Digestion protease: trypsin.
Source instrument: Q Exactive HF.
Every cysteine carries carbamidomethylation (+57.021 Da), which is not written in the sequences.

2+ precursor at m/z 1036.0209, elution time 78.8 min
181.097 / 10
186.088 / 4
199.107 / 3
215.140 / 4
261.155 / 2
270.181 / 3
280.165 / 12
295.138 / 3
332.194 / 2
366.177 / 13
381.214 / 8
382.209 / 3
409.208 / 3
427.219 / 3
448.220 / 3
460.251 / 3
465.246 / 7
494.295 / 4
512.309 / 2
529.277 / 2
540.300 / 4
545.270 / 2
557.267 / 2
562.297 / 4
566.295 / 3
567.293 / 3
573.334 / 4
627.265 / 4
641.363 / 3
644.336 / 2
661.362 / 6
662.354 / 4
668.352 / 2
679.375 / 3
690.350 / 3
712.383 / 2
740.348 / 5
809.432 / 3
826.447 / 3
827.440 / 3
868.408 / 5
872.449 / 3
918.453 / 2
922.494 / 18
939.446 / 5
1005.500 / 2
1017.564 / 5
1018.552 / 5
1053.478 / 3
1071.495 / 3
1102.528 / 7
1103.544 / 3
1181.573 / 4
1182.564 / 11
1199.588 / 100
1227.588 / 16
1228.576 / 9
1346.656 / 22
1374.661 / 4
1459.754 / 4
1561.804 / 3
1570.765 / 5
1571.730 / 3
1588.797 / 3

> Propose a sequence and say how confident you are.
ANPTVT(+27.99)LFPPSSEELQANK
Probability: 85%
Lower-ranked matches: something else 15%

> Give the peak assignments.
181.10 (internal PT-H2O) | 186.09 (b2) | 199.11 (internal PT) | 261.16 (y2) | 332.19 (y3) | 366.18 (b4-H2O) | 427.22 (internal PTVT(+27.99)) | 460.25 (y4) | 465.25 (b5-H2O) | 540.30 (internal PTVT(+27.99)L) | 573.33 (y5) | 627.27 (internal PPSSEE) | 872.45 (b8) | 918.45 (y8) | 1102.53 (y10) | 1181.57 (y11-H2O) | 1182.56 (y11-NH3) | 1199.59 (y11) | 1346.66 (y12) | 1459.75 (y13) | 1570.77 (y14-H2O) | 1588.80 (y14)

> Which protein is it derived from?
Immunoglobulin lambda-1 light chain (P0DOX8), residues 115 to 133; the same sequence is also encoded elsewhere (other genes: 2).

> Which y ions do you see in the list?
y2, y3, y4, y5, y8, y10, y11, y12, y13 and y14.

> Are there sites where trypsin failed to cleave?
Zero missed sites.

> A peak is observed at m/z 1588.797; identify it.
The ion observed at m/z 1588.797 is y14. It represents the last 14 residues (TLFPPSSEELQANK), charge 1+.